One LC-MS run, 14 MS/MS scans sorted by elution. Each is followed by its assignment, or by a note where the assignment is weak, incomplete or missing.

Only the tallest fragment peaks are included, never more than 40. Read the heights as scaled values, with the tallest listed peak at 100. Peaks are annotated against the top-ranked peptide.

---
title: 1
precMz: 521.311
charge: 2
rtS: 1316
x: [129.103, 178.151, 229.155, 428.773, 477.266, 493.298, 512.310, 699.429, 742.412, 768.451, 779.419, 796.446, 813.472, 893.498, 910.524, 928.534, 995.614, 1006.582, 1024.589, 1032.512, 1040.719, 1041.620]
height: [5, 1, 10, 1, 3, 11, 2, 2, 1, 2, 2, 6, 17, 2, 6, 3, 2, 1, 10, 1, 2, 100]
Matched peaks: [(229.155, "y2"), (699.429, "b6"), (813.472, "b7"), (910.524, "b8"), (796.446, "b7-NH3"), (893.498, "b8-NH3"), (512.310, "precursor-H2O(2+)"), (1041.620, "precursor")]
Leading candidate: KRAKSQNPL
ID confidence: 90%
Theoretical neutral mass: 1040.6091 Da
Bonds covered: 3 of 8
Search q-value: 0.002
From protein: Probable ATP-dependent RNA helicase DDX56 (DDX56, Q9NY93)
Observed mass: 1040.607 Da

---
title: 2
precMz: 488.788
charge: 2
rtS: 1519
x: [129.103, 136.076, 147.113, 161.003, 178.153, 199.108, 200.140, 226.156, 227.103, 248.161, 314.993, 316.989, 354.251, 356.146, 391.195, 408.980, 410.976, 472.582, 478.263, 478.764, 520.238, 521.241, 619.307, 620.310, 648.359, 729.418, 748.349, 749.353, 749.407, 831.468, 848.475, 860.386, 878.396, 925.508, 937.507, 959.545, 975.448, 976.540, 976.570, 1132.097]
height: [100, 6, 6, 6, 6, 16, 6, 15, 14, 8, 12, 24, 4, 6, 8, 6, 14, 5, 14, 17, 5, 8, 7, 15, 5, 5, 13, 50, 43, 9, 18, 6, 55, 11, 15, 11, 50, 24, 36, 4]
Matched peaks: [(147.113, "y1"), (248.161, "y2"), (648.359, "y6"), (749.407, "y7"), (848.475, "y8"), (729.418, "b7"), (129.103, "y1-H2O"), (976.570, "precursor")]
Leading candidate: KVTGTLETK
ID confidence: 90%
Theoretical neutral mass: 975.5601 Da
Bonds covered: 5 of 8
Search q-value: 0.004
From protein: Non-selective voltage-gated ion channel VDAC2 (VDAC2, P45880)
Observed mass: 975.561 Da

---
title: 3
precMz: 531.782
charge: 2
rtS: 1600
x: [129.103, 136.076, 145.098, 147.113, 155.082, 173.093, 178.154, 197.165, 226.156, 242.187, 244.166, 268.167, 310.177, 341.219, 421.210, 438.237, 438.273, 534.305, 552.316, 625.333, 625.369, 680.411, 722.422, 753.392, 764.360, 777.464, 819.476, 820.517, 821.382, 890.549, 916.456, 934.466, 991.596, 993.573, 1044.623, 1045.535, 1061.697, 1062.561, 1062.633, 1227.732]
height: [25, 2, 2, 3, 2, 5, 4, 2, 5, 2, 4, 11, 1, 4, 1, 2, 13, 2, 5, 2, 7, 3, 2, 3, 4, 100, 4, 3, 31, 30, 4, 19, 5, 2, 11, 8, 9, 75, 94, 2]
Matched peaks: [(147.113, "y1"), (310.177, "y2"), (438.237, "y3"), (764.360, "y6"), (821.382, "y7"), (934.466, "y8"), (242.187, "b2"), (625.333, "b6"), (753.392, "b7"), (916.456, "b8"), (129.103, "y1-H2O"), (421.210, "y3-NH3"), (1062.561, "precursor"), (136.076, "Y immonium")]
Leading candidate: KLGPNDQYK
ID confidence: 90%
Theoretical neutral mass: 1061.5506 Da
Bonds covered: 6 of 8
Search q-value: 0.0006
From protein: Cytochrome c oxidase subunit NDUFA4 (NDUFA4, O00483)
Observed mass: 1061.549 Da

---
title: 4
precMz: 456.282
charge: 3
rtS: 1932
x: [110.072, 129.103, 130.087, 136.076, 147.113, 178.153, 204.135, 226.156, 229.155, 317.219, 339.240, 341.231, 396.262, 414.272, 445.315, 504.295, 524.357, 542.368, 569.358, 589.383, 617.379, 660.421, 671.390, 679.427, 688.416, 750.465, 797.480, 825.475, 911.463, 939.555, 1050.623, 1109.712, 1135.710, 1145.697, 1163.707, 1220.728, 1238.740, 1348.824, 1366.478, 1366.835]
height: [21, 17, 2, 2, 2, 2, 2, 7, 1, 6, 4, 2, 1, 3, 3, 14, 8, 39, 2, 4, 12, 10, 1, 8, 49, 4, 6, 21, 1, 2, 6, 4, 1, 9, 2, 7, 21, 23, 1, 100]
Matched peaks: [(147.113, "y1"), (204.135, "y2"), (317.219, "y3"), (445.315, "y4"), (542.368, "y5"), (679.427, "y6"), (750.465, "y7"), (341.231, "b3"), (504.295, "b4"), (617.379, "b5"), (688.416, "b6"), (825.475, "b7"), (1050.623, "b9"), (1163.707, "b10"), (1220.728, "b11"), (129.103, "y1-H2O"), (130.087, "y1-NH3"), (671.390, "b6-NH3"), (1145.697, "b10-H2O"), (589.383, "a5"), (660.421, "a6"), (797.480, "a7"), (1135.710, "a10"), (1366.835, "precursor"), (226.156, "internal PK"), (339.240, "internal PKL"), (396.262, "internal PKLG"), (110.072, "H immonium"), (136.076, "Y immonium")]
Leading candidate: RLAYIAHPKLGK
ID confidence: 99%
Theoretical neutral mass: 1365.8245 Da
Bonds covered: 9 of 11
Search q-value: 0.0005
From protein: Large ribosomal subunit protein eL29 (RPL29, P47914)
Observed mass: 1365.824 Da

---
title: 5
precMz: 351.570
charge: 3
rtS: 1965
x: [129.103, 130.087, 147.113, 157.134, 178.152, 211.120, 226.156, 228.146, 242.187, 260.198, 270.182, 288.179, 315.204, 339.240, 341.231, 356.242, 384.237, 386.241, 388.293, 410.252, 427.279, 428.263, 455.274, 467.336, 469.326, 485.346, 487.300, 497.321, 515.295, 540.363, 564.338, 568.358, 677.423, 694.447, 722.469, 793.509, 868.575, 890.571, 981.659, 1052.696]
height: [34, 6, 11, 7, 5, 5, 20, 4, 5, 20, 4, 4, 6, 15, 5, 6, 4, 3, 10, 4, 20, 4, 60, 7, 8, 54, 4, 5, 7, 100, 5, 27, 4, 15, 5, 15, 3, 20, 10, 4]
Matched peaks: [(147.113, "y1"), (260.198, "y2"), (388.293, "y3"), (485.346, "y4"), (868.575, "y8"), (981.659, "y9"), (341.231, "b3"), (455.274, "b5"), (568.358, "b6"), (793.509, "b8"), (129.103, "y1-H2O"), (130.087, "y1-NH3"), (242.187, "y2-H2O"), (467.336, "y4-H2O"), (157.134, "a2"), (427.279, "a5"), (540.363, "a6"), (1052.696, "precursor"), (226.156, "internal PK"), (339.240, "internal LPK"), (384.237, "internal IRGG")]
Leading candidate: AIRGGLPKLK
ID confidence: 99%
Theoretical neutral mass: 1051.6866 Da
Bonds covered: 8 of 9
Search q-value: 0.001
From protein: Ran GTPase-activating protein 1 (RANGAP1, P46060)
Observed mass: 1051.688 Da

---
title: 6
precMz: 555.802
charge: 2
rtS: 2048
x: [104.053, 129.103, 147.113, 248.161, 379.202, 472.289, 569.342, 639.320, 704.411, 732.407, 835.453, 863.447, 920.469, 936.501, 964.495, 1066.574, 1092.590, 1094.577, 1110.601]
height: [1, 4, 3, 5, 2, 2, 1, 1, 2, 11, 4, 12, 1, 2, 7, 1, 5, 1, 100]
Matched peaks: [(147.113, "y1"), (248.161, "y2"), (379.202, "y3"), (639.320, "y5"), (472.289, "b4"), (569.342, "b5"), (732.407, "b6"), (863.447, "b7"), (964.495, "b8"), (129.103, "y1-H2O"), (704.411, "a6"), (835.453, "a7"), (936.501, "a8"), (1110.601, "precursor"), (104.053, "M immonium")]
Leading candidate: RITTPYMTK
ID confidence: 99%
Theoretical neutral mass: 1109.5903 Da
Bonds covered: 5 of 8
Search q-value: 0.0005
From protein: DNA-directed RNA polymerases I, II, and III subunit RPABC2 (POLR2F, P61218)
Observed mass: 1109.589 Da

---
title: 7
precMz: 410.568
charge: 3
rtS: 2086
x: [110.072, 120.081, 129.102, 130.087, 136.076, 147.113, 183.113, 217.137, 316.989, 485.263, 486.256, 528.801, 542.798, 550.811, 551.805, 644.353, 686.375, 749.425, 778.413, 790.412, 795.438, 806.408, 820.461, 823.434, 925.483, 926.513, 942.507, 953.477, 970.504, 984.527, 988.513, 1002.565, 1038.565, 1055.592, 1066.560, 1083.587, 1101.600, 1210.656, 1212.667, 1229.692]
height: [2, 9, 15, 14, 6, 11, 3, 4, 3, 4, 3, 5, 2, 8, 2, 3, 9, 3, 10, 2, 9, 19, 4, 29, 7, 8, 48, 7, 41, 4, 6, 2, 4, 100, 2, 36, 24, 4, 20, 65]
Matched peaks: [(147.113, "y1"), (686.375, "b5"), (823.434, "b6"), (970.504, "b7"), (1083.587, "b8"), (129.102, "y1-H2O"), (130.087, "y1-NH3"), (1002.565, "y7-NH3"), (806.408, "b6-NH3"), (953.477, "b7-NH3"), (1066.560, "b8-NH3"), (183.113, "a2"), (795.438, "a6"), (942.507, "a7"), (1055.592, "a8"), (1229.692, "precursor"), (110.072, "H immonium"), (120.081, "F immonium"), (136.076, "Y immonium")]
Leading candidate: (pyro)-QVYRRHFLK
ID confidence: 99%
Theoretical neutral mass: 1228.6829 Da
Bonds covered: 4 of 8
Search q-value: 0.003
From protein: Dynamin-like GTPase OPA1, mitochondrial (OPA1, O60313)
Observed mass: 1228.682 Da

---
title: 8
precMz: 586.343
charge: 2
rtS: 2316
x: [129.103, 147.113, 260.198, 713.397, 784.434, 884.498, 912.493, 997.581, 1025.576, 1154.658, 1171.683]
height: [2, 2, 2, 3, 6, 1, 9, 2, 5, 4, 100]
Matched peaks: [(147.113, "y1"), (260.198, "y2"), (713.397, "b6"), (784.434, "b7"), (912.493, "b8"), (1025.576, "b9"), (129.103, "y1-H2O"), (884.498, "a8"), (997.581, "a9"), (1171.683, "precursor")]
Leading candidate: RINESLAQLK
ID confidence: 90%
Theoretical neutral mass: 1170.6721 Da
Bonds covered: 4 of 9
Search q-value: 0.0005
From protein: Transcription factor HES-4 (HES4, Q9HCC6)
Observed mass: 1170.671 Da

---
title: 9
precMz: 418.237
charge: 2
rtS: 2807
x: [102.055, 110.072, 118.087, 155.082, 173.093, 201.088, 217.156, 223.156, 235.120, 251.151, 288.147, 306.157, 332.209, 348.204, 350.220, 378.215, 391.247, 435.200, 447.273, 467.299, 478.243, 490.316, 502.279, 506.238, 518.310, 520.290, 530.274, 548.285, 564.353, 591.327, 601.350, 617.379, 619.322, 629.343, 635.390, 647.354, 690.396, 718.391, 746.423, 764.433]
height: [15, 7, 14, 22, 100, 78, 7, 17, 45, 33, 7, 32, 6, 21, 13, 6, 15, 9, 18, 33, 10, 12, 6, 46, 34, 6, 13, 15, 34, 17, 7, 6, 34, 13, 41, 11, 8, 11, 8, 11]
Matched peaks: [(118.087, "y1"), (217.156, "y2"), (467.299, "y4"), (564.353, "y5"), (635.390, "y6"), (764.433, "y7"), (201.088, "b2"), (506.238, "b5"), (619.322, "b6"), (718.391, "b7"), (746.423, "y7-H2O"), (173.093, "a2"), (478.243, "a5"), (591.327, "a6"), (690.396, "a7"), (223.156, "internal HI-CO"), (235.120, "internal PH"), (251.151, "internal HI"), (306.157, "internal APH"), (348.204, "internal PHI"), (350.220, "internal HIV"), (435.200, "internal EAPH"), (447.273, "internal PHIV"), (102.055, "E immonium"), (110.072, "H immonium")]
Leading candidate: AEAPHIVV
ID confidence: 99%
Theoretical neutral mass: 834.4600 Da
Bonds covered: 7 of 7
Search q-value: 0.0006
From protein: Eukaryotic initiation factor 4A-II (EIF4A2, Q14240)
Observed mass: 834.459 Da

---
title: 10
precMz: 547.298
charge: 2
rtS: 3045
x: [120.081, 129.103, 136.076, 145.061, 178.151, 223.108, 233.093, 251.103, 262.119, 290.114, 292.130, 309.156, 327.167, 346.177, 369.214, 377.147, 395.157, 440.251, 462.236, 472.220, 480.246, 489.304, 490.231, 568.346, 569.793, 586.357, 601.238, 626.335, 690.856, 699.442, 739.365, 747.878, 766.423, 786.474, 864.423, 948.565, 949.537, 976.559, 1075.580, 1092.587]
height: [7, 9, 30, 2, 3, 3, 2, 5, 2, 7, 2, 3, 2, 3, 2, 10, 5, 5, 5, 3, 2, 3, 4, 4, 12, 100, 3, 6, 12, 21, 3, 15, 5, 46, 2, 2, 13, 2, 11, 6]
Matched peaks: [(489.304, "y5"), (586.357, "y6"), (699.442, "y7"), (786.474, "y8"), (949.537, "y9"), (145.061, "b2"), (395.157, "b4"), (129.103, "y1-H2O"), (568.346, "y6-H2O"), (290.114, "b3-H2O"), (377.147, "b4-H2O"), (490.231, "b5-H2O"), (223.108, "internal SY-CO"), (233.093, "internal SY-H2O"), (251.103, "internal SY"), (369.214, "internal LPGT"), (440.251, "internal PGTLA"), (136.076, "Y immonium")]
Leading candidate: GSYSLPGTLAK
ID confidence: 99%
Theoretical neutral mass: 1092.5815 Da
Bonds covered: 5 of 10
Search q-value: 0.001
From protein: Zinc finger protein 35 (ZNF35, P13682)
Observed mass: 1092.581 Da

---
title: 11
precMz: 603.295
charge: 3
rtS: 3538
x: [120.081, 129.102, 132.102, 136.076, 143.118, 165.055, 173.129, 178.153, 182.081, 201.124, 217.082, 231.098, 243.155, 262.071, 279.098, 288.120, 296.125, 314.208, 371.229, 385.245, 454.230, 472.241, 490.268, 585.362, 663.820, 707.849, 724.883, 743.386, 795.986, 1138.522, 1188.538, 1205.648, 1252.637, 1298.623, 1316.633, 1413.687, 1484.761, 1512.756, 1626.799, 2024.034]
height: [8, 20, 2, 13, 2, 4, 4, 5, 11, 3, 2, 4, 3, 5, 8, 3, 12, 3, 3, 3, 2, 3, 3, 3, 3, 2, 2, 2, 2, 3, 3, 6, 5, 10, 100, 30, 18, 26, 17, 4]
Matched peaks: [(182.081, "y1"), (296.125, "y2"), (490.268, "b4"), (1316.633, "b12"), (1413.687, "b13"), (1512.756, "b14"), (1626.799, "b15"), (279.098, "y2-NH3"), (1252.637, "b12-CH4SO"), (1298.623, "b12-H2O"), (1484.761, "a14"), (120.081, "F immonium"), (136.076, "Y immonium")]
Leading candidate: KFVDGLM(ox)IHSGDPVNY
ID confidence: 90%
Theoretical neutral mass: 1806.8611 Da
Bonds covered: 5 of 15
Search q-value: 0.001
From protein: Small ribosomal subunit protein uS3 (RPS3, P23396)
Observed mass: 1806.863 Da

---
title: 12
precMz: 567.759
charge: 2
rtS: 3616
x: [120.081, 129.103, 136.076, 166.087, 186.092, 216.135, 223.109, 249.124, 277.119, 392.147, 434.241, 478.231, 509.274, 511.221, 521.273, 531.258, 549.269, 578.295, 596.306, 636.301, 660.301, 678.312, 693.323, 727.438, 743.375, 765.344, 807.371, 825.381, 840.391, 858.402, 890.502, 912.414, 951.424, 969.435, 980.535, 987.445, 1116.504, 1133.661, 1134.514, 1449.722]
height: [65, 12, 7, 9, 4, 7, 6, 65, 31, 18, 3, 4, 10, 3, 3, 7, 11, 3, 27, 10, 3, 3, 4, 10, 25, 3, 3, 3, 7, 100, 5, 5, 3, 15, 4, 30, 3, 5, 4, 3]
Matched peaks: [(166.087, "y1"), (223.109, "y2"), (509.274, "y5"), (596.306, "y6"), (743.375, "y7"), (858.402, "y8"), (987.445, "y9"), (277.119, "b2"), (392.147, "b3"), (825.381, "b7"), (912.414, "b8"), (969.435, "b9"), (578.295, "y6-H2O"), (840.391, "y8-H2O"), (807.371, "b7-H2O"), (951.424, "b9-H2O"), (249.124, "a2"), (1134.514, "precursor"), (216.135, "internal SK"), (434.241, "internal FSKA"), (478.231, "internal DFSK"), (120.081, "F immonium")]
Leading candidate: FEDFSKASGF
ID confidence: 99%
Theoretical neutral mass: 1133.5029 Da
Bonds covered: 8 of 9
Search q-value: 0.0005
From protein: Sigma intracellular receptor 2 (TMEM97, Q5BJF2)
Observed mass: 1133.503 Da

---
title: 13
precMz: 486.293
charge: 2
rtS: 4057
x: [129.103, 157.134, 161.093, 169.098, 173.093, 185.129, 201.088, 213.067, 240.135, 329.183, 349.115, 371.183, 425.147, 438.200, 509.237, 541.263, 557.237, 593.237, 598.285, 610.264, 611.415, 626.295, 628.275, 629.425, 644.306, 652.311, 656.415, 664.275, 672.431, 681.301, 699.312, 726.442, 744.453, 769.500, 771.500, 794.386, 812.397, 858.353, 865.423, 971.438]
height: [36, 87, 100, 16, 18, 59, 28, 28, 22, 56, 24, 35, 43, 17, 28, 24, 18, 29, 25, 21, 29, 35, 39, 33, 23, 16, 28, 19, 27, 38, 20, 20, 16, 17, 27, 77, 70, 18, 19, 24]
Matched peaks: [(672.431, "y6"), (771.500, "y7"), (201.088, "b2"), (173.093, "a2")]
Leading candidate: AEVALDLKI
ID confidence: 80%
Alternative assignments: AEVAKLLDL [10%]
Observed mass: 970.571 Da

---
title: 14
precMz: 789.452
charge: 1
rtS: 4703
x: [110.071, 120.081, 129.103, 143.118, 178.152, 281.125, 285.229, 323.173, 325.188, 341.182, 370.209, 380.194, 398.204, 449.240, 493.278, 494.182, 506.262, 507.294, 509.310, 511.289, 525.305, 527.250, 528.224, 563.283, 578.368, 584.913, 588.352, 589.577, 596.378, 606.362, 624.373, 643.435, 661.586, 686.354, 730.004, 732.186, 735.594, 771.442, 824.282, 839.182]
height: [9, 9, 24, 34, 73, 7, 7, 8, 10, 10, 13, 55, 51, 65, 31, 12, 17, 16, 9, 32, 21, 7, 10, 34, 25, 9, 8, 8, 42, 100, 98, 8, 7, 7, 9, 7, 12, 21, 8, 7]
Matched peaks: [(449.240, "y4"), (506.262, "y5"), (563.283, "y6"), (525.305, "b6"), (624.373, "b7"), (507.294, "b6-H2O"), (606.362, "b7-H2O"), (596.378, "a7"), (771.442, "precursor-H2O"), (325.188, "internal LGGP"), (341.182, "internal GPSV"), (120.081, "F immonium")]
Leading candidate: LLGGPSVF
ID confidence: 98%
Theoretical neutral mass: 788.4432 Da
Bonds covered: 5 of 7
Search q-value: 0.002
Observed mass: 788.445 Da

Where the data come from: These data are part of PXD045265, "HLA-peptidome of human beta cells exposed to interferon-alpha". The material is from Homo sapiens. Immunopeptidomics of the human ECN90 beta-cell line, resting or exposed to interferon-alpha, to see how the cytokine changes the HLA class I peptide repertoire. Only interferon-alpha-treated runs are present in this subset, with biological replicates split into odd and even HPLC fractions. HLA-I immunoprecipitation with W6/32 antibody, peptides eluted in 10% acetic acid, fractionated by RP-HPLC (odd/even pools), analysed on Ultimate 3000 RSLCnano with Fusion Lumos, C18 column, DDA, label-free. Conditions of this sample: strain: ECN90 beta-cell line; material: pancreatic beta cells; treatment: interferon-alpha; fraction: odd HPLC fractions pool. Was there a digestion step? No, the peptides were measured without protease treatment.